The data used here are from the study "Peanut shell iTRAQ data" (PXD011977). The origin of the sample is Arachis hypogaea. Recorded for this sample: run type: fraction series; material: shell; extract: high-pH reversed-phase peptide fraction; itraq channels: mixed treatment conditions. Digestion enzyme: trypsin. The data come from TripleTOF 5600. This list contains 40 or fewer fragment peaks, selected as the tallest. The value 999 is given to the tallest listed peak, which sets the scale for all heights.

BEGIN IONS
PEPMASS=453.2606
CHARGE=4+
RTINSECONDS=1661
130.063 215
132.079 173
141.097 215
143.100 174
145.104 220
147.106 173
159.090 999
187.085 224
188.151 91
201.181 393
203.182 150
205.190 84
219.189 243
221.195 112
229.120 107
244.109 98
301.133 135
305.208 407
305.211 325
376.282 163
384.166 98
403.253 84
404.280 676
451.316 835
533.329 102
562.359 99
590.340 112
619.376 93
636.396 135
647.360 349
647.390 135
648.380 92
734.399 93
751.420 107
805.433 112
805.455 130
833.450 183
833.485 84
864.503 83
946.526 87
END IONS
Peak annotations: 451.32 y1 | 636.40 y3 | 751.42 y4 | 864.50 y5 | 404.28 b1 | 533.33 b2 | 590.34 b3 | 647.36 b4 | 833.45 b5 | 946.53 b6 | 619.38 y3-NH3 | 734.40 y4-NH3 | 376.28 a1 | 244.11 GW internal | 159.09 immonium W | 305.21 cleaved tag
Peptide call: (+304.21)-VEGGWILDGQK(+304.21), near certain, 99%
PTMs: an iTRAQ 8-plex tag on the N-terminus and an iTRAQ 8-plex tag on K11; Formula: C68[13C]14H132N20[15N]2O23; Bonds covered: 9 of 10; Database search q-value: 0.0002; Measured neutral mass: 1809.013 Da